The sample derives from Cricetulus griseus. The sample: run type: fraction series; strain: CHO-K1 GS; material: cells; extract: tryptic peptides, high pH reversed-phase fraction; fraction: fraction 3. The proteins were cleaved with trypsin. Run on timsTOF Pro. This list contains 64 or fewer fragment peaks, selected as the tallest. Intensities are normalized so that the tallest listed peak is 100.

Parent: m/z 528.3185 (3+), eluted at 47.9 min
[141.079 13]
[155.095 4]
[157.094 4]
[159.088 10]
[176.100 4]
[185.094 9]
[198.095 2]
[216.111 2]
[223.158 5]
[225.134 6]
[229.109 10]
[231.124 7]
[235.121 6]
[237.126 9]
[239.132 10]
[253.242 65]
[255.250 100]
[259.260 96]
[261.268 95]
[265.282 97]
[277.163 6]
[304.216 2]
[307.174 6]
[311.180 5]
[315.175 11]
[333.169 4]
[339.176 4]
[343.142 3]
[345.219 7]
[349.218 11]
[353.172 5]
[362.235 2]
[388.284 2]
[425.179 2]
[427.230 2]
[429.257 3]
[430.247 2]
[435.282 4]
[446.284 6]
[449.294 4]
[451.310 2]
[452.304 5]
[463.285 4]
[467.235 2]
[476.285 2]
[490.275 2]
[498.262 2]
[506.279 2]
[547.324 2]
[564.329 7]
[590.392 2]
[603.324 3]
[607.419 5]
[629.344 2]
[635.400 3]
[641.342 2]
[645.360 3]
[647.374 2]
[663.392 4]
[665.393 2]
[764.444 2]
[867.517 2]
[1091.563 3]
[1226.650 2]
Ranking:
- [+304.2071]-GTTVTPDK[+304.2071]R 90%
Calculated mass: 1581.9336 Da; Mass error: +0.1 ppm; Cleavages seen: 6 of 8; From protein: Proteasomal ubiquitin receptor ADRM1 (Adrm1, A0A9J7JSI6); Precursor neutral mass: 1581.934 Da
Annotated peaks:
y2^2 304.216
b1 362.235
b2 463.285
b3 564.329
y2-17 590.392
y2 607.419
a4 635.400
b4 663.392
b5 764.444